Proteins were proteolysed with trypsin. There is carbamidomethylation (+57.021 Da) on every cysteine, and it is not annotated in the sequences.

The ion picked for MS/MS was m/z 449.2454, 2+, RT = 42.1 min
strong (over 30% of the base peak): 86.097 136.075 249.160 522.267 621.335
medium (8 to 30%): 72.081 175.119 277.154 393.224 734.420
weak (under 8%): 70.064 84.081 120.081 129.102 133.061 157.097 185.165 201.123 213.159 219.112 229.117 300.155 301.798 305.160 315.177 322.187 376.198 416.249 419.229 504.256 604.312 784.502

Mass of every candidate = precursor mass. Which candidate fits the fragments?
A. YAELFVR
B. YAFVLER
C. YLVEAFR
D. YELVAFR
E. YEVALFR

Final answer: C, YLVEAFR. b and y ions matched in the spectrum: 2 for A, 2 for B, 7 for C, 4 for D and 3 for E.

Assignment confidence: confident
Peak assignments:
72.081 V immonium
86.097 L/I immonium
120.081 F immonium
136.075 Y immonium
175.119 y1
185.165 int. LV-CO
201.123 int. VE-CO
213.159 int. LV
219.112 int. AF
229.117 int. VE
249.160 a2
277.154 b2
300.155 int. VEA
305.160 y2-NH3
322.187 y2
376.198 y3-NH3
393.224 y3
504.256 y4-H2O
522.267 y4
604.312 y5-NH3
621.335 y5
734.420 y6